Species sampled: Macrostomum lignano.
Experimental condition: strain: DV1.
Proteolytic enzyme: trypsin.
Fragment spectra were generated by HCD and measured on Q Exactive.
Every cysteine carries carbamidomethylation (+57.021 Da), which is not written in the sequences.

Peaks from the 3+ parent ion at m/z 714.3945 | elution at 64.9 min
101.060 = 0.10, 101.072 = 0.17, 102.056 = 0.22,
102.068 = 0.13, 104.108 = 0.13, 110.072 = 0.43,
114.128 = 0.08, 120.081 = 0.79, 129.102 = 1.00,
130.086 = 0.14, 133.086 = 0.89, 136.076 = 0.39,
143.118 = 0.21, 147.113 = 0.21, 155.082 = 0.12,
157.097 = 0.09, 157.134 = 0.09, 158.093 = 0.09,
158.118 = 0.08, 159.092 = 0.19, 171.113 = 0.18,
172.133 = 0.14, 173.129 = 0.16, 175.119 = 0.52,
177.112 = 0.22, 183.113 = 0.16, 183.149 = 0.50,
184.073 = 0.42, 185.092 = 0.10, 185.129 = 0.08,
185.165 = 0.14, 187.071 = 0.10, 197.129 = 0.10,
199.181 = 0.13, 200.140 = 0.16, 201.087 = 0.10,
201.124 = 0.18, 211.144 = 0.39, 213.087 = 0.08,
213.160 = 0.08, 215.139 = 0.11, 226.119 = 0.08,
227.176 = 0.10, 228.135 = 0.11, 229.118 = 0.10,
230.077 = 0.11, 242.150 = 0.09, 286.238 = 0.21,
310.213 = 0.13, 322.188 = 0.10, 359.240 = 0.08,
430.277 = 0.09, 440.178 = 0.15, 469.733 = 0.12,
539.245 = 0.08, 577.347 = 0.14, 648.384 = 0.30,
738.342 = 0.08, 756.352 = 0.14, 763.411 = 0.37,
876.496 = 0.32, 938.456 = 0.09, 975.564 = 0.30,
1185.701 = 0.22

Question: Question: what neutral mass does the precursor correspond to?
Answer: Taking the proton mass 1.00728 off the m/z and then multiplying by 3 gives 2140.162 Da.

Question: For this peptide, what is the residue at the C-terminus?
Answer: Arginine, written R.

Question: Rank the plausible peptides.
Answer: QVGGDVAELSPIVLDAFAALR
Probability correct: 99%

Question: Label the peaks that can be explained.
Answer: 175.119 y(1), 359.240 y(3), 430.277 y(4), 577.347 y(5), 648.384 y(6), 763.411 y(7), 876.496 y(8), 975.564 y(9), 1185.701 y(11), 228.135 b(2), 756.352 b(8), 158.093 y(1)-NH3, 440.178 b(5)-NH3, 539.245 b(6)-NH3, 738.342 b(8)-H2O, 938.456 b(10)-H2O, 101.072 a(1), 200.140 a(2), 230.077 int. GGD, 310.213 int. PIV, 102.056 E immonium, 120.081 F immonium

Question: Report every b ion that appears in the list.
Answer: b2 and b8.

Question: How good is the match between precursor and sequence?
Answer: Calculated m/z 714.3915 implies an error of +4.1 ppm.

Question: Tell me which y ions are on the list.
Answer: y1, y3, y4, y5, y6, y7, y8, y9 and y11.